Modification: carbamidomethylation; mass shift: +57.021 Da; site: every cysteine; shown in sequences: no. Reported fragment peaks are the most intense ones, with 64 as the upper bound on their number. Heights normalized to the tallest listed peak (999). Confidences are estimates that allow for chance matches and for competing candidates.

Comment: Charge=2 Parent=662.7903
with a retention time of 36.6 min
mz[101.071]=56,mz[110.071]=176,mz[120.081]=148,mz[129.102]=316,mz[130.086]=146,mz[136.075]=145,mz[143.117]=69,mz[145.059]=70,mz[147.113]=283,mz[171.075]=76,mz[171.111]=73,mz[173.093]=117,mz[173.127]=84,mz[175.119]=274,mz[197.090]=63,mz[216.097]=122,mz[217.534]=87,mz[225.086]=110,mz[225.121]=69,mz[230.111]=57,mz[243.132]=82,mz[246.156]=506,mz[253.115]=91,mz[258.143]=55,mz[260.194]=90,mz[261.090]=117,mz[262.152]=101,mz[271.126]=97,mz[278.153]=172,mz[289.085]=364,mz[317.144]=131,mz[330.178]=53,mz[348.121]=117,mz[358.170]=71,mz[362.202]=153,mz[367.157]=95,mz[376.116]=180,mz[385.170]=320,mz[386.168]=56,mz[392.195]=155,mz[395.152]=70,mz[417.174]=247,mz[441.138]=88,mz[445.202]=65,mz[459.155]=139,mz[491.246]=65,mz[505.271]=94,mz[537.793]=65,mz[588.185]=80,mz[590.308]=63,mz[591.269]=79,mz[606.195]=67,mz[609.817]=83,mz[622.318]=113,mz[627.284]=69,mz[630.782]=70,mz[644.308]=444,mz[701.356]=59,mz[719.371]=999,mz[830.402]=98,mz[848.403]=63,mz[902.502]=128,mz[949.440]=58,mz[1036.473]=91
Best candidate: (+42.01)-MDSTEPPYSQK
Estimated probability: 85%
Modified residues: acetylation on the N-terminus | Elemental formula: C56H85N13O22S | Mass error: +0.6 ppm | Backbone bonds with an ion: 6 of 10 | Source protein: Elongation factor 1-alpha 1 (Eef1a1, P10126) | Taxon: Mus musculus | Neutral mass: 1323.566 Da | Order not shown by the fragments: M1-D2, T4-E5, P7-Y8, S9-Q10
Marked peaks: 147.113: y1, 362.202: y3, 622.318: y5, 719.371: y6, 289.085: b2, 376.116: b3, 129.102: y1-H2O, 130.086: y1-NH3, 258.143: y2-NH3, 701.356: y6-H2O, 830.402: y7-H2O, 459.155: b4-H2O, 261.090: a2, 348.121: a3, 101.071: imm Q, 136.075: imm Y

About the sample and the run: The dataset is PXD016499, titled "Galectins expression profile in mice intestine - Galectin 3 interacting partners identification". The sample originates from Mus musculus. Experimental condition: strain: C57BL/6; material: jejunum enterocytes. For digestion, trypsin was used. The fragments were produced by HCD.